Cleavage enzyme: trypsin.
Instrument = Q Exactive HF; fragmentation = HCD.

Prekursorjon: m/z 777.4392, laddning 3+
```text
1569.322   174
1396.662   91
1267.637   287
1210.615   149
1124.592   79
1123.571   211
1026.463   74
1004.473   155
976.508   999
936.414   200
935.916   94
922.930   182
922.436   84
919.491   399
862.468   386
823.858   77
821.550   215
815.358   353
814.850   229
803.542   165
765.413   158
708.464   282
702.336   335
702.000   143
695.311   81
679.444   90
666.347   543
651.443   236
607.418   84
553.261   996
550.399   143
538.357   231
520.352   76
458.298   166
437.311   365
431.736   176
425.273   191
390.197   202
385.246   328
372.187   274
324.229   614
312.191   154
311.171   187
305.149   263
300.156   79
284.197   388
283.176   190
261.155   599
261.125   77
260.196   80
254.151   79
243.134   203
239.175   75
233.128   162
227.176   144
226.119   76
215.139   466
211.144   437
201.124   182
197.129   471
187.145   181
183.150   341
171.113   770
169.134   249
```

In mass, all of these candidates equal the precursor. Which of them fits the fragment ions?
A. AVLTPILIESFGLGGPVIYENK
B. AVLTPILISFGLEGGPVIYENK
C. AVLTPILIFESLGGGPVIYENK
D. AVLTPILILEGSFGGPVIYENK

Selected: D, AVLTPILILEGSFGGPVIYENK. Count of matched b and y ions: 14 for A, 14 for B, 14 for C and 18 for D.

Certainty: secure, 99%
Ion assignments: internal PV-28 at 169.134; b2 at 171.113; internal PI-28 at 183.150; internal LT-28 at 187.145; internal PV at 197.129; internal PI at 211.144; internal LT at 215.139; internal IL at 227.176; internal LE at 243.134; internal GPV at 254.151; y2 at 261.155; b3 at 284.197; internal LEG at 300.156; internal GGPV at 311.171; internal LTP at 312.191; internal PIL at 324.229; y3-18 at 372.187; b4 at 385.246; y3 at 390.197; internal LTPI at 425.273; y7^2 at 431.736; internal PILI at 437.311; internal PILIL at 550.399; y4 at 553.261; y5 at 666.347; internal PILILE at 679.444; b7 at 708.464; y6 at 765.413; b8-18 at 803.542; b8 at 821.550; y7 at 862.468; y8 at 919.491; y9 at 976.508; y10 at 1123.571; y11 at 1210.615; y12 at 1267.637; y13 at 1396.662